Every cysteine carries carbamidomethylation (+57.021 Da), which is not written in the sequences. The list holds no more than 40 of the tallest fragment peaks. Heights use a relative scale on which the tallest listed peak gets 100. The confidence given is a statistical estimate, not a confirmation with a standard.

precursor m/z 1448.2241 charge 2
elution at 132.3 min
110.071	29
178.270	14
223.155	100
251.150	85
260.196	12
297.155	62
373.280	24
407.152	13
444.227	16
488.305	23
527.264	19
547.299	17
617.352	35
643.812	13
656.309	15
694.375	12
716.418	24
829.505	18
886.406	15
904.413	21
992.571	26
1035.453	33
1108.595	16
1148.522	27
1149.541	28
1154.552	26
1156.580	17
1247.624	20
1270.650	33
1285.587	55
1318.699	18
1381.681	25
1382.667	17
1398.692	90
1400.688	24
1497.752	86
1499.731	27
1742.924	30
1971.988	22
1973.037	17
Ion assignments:
  260.196 y2
  373.280 y3
  488.305 y4
  617.352 y5
  716.418 y6
  829.505 y7
  992.571 y8
  1270.650 y10
  1971.988 y16
  251.150 b2
  547.299 b5
  694.375 b6
  1154.552 b10
  1285.587 b11
  1398.692 b12
  1497.752 b13
  1381.681 y11-NH3
  886.406 b15-NH3(2+)
  223.155 a2
  297.155 PAQ internal
  444.227 PAQF internal
  110.071 imm. H
Ranked matches:
#1 HLPAQFTETEMLVQYDYLVEDLLK: 0.99
Modifications: none; Calculated monoisotopic mass: 2894.4412 Da; Matched intensity: 70%; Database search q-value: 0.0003; Source protein: Urease accessory protein UreE (ureE, Q99RY1); Protein positions: 102-125; Observed mass: 2894.434 Da; Residues the ladder does not order: H1-L2, P3-Q5, T7-E8, T9-E10, Y15-D16, L23-K24

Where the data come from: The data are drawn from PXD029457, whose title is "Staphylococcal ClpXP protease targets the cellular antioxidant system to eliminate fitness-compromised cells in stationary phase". Source species: Staphylococcus aureus. 100 µg protein reduced (DTT), alkylated (iodoacetamide), trypsin digested, C18 cleaned; 500 ng on 50 cm PepMap C18 nanoLC, 155 min gradient; Orbitrap Fusion Lumos DDA, HCD, MS1 120k, MS2 30k. Digest: trypsin. Analysis was carried out on Orbitrap Fusion Lumos.